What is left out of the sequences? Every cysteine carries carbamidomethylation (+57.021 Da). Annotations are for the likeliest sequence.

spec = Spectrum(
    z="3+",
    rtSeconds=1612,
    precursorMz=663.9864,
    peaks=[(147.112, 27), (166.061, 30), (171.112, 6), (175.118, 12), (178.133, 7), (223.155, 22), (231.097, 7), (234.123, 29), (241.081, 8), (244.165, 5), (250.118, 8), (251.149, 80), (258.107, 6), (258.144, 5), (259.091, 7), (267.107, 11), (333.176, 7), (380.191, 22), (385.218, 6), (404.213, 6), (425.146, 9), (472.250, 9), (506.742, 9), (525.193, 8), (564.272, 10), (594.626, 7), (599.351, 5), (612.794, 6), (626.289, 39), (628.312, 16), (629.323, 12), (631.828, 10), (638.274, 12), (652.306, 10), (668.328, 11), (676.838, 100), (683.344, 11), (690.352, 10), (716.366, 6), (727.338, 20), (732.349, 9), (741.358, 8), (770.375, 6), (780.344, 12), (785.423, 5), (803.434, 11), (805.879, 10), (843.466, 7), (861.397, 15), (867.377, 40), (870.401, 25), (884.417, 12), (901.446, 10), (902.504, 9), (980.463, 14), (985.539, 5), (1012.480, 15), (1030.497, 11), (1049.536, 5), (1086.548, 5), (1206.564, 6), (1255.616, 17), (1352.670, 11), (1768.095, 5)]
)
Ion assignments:
147.11	y(1)
223.16	a(2)
231.10	internal EE-CO
241.08	internal EE-H2O
251.15	b(2)
258.11	internal AGE
258.14	y(2)-H2O
259.09	internal EE
267.11	internal HE
333.18	y(3)
380.19	b(3)
404.21	y(4)
525.19	internal HEEE
626.29	y(17)(3+)
628.31	y(12)(2+)
629.32	y(7)
638.27	b(5)
668.33	y(13)-NH3(2+)
676.84	y(13)(2+)
732.35	y(14)-H2O(2+)
741.36	y(14)(2+)
785.42	y(8)
805.88	y(15)(2+)
861.40	y(16)-H2O(2+)
870.40	y(16)(2+)
1030.50	y(10)
1255.62	y(12)
1352.67	y(13)
ID: LHEEEPPQNMRPGAAGEK (confidence 99%)
Calculated mass: 1988.9374 Da; Matched intensity: 57%; Neutral mass: 1988.937 Da; Stretches of unproven order: P7-Q8, N9-M10, P12-A14, G16-E17

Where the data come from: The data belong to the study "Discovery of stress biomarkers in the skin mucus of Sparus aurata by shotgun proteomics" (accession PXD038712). Organism(s): Sparus aurata. Cleaved with trypsin. The data come from Q Exactive.